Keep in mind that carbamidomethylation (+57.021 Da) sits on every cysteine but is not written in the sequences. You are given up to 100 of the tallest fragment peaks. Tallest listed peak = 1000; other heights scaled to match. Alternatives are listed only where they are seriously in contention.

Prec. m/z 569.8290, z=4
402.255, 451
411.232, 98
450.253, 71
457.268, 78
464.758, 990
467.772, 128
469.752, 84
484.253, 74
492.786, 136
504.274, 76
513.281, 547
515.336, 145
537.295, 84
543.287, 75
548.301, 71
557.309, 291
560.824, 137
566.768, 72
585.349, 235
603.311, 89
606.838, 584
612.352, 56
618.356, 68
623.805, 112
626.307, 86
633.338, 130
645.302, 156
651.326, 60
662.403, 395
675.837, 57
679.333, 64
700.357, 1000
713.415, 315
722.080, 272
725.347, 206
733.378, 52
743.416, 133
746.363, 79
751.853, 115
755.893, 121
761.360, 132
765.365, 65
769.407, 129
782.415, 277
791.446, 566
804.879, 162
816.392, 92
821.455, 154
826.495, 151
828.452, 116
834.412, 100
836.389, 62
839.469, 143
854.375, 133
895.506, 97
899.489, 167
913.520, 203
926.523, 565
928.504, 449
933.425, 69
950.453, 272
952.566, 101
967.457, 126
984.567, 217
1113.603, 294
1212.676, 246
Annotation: no assignments
Top hit: unassigned

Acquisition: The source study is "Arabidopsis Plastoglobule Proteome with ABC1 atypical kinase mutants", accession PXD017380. The sample was prepared from Arabidopsis thaliana. Recorded for this sample: strain: Col-0; time: 2.5 weeks growth; medium: soil, 16 hour photoperiod. Peptides were produced with trypsin as the protease. Spectra were acquired on Q Exactive.